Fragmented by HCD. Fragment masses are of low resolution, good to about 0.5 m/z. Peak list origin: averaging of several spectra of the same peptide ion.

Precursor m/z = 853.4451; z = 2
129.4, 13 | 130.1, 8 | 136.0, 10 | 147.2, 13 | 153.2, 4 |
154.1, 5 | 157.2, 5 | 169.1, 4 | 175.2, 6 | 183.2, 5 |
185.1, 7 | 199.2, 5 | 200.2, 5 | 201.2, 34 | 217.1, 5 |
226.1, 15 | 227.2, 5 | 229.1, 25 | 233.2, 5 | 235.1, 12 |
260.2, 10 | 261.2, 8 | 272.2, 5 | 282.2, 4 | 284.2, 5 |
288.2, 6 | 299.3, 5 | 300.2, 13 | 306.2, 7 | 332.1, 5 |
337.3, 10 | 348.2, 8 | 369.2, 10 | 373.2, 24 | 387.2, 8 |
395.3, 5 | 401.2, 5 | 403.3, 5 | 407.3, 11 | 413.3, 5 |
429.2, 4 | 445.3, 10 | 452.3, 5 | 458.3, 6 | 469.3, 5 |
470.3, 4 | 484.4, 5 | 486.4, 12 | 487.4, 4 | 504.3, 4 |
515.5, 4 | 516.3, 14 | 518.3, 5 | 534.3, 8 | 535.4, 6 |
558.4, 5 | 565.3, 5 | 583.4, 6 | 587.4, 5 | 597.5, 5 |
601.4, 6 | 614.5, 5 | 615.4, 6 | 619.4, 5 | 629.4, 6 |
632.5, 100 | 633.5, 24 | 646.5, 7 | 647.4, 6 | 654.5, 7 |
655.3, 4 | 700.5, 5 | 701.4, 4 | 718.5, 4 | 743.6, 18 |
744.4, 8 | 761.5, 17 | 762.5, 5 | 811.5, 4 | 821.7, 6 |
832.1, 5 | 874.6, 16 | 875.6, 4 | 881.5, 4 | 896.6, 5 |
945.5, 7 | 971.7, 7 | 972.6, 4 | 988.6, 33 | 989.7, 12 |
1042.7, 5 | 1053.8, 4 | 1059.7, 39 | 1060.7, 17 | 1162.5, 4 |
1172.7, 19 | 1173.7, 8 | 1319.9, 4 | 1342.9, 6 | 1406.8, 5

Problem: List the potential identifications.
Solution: DLASM[+15.9949]LANLEPQFLK
ID confidence: secure, 99%
Competing matches: n/a

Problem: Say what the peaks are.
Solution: 632.5 y5 | 1059.7 y9 | 201.2 a2 | 988.6 y8 | 229.1 b2 | 633.5 y5 isotope | 1172.7 y10 | 743.6 y6-H2O | 1060.7 y9 isotope | 761.5 y6 | 874.6 y7 | 516.3 b5-H2O | 147.2 y1 | 300.2 b3 | 989.7 y8 isotope | 407.3 y3 | 260.2 y2 | 369.2 b4-H2O | 387.2 b4 | 1173.7 y10 isotope | 534.3 b5 | 945.5 b9 | 615.4 y5-NH3 | 535.4 y4 | 629.4 b6-H2O | 1042.7 y9-NH3 | 700.5 b7-H2O | 619.4 a6 | 614.5 y5-H2O | 272.2 a3 | 518.3 y4-NH3 | 1406.8 y12 | 762.5 y6 isotope | 718.5 b7 | 875.6 y7 isotope | 282.2 b3-H2O | 1319.9 y11

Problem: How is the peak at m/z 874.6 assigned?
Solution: Assignment for m/z 874.6: y7, i.e. the last 7 residues (LEPQFLK), charge 1+.

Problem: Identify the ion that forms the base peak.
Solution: The peak at m/z 632.5 is the ion y5, which here means the last 5 residues (PQFLK), charge 1+.

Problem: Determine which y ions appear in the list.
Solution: y1, y2, y3, y4, y5, y6, y7, y8, y9, y10, y11 and y12.